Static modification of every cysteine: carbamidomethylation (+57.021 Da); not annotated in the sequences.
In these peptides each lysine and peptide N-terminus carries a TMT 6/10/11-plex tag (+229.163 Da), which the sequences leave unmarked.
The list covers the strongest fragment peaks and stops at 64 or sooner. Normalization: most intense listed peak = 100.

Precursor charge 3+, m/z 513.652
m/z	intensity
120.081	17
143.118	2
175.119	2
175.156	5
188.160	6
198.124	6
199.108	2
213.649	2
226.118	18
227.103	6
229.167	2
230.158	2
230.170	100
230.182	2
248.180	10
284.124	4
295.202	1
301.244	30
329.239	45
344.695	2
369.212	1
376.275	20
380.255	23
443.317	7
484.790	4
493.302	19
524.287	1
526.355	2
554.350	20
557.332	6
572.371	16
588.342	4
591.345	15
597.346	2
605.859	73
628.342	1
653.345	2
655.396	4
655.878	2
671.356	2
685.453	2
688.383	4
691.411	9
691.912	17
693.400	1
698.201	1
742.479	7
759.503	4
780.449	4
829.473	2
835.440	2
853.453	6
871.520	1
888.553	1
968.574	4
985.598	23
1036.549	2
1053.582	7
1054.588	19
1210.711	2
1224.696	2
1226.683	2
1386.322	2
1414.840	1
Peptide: VPQPEGLGRK
P(correct): 99%
Calculated mass: 1537.9346 Da
Backbone bonds with an ion: 7 of 9
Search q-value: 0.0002
From protein: Isoform 4 of Plectin (PLEC, Q15149-4)
Protein positions: 8-17
Residues whose order the peaks leave open: G6-L7, G8-R9
Assignments: 230.170 [tag ion]; 605.859 [y9 2+]; 329.239 [b1]; 301.244 [a1]; 380.255 [y5 2+]; 985.598 [y7]; 554.350 [b3]; 376.275 [y1]; 493.302 [y7 2+]; 226.118 [internal-PQ]; 572.371 [y3-NH3]; 742.479 [y5-NH3]; 557.332 [y8 2+]; 198.124 [internal-PQ-CO]; 227.103 [internal-PE]; 780.449 [b5]; 968.574 [y7-NH3]; 484.790 [y7-NH3 2+]; 284.124 [internal-PEG]; 759.503 [y5]; 526.355 [a3]; 685.453 [y4-NH3]; 199.108 [internal-PE-CO]; 1210.711 [y9]; 597.346 [y9-NH3 2+]; 871.520 [y6-NH3]; 888.553 [y6]; 295.202 [y3 2+]

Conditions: organism=Homo sapiens. Cryo-pulverized tissue lysed in 8 M urea, reduced, alkylated, LysC/trypsin digested, TMT 10-plex labelled, high-pH reversed-phase fractionated (24 fractions), nanoLC C18 50 cm, 180 min gradient, Q Exactive DDA HCD. Sample conditions: material: lung tissue; clinical group: never-smoker lung adenocarcinoma without EGFR or ALK alteration; extract: tryptic peptides, high-pH reversed-phase fraction, global proteome; fraction: 10. Enzyme used for proteolysis: trypsin. The fragmentation method was HCD, and the measurements were made on Q Exactive.